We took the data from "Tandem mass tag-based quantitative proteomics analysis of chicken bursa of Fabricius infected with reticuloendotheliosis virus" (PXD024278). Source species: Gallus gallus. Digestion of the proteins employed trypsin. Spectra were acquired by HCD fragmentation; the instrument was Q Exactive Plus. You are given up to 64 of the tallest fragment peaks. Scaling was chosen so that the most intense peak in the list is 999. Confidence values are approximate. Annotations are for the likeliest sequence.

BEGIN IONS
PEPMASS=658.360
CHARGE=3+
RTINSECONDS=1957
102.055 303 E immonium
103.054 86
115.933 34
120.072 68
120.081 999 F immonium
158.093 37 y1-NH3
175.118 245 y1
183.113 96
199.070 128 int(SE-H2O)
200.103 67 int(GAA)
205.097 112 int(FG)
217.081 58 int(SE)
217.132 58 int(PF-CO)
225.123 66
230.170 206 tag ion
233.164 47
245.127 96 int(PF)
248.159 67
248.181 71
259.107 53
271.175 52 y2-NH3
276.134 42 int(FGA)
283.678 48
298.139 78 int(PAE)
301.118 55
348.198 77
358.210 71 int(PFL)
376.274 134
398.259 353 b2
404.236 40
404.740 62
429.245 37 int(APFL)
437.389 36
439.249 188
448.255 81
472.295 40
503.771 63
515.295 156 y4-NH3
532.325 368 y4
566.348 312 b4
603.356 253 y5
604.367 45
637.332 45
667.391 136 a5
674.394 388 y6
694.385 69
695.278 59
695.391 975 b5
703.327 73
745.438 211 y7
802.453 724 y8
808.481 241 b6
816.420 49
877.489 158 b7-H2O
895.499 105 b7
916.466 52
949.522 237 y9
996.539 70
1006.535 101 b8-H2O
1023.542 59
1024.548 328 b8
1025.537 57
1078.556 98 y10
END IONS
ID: (tmt)-PAPAELSEFGAAAPFLR (firm, 99%)
From protein: Myosin-7 (MYO7L2, A0A8V0X3G2)
Protein's organism: Gallus gallus
Observed mass: 1972.058 Da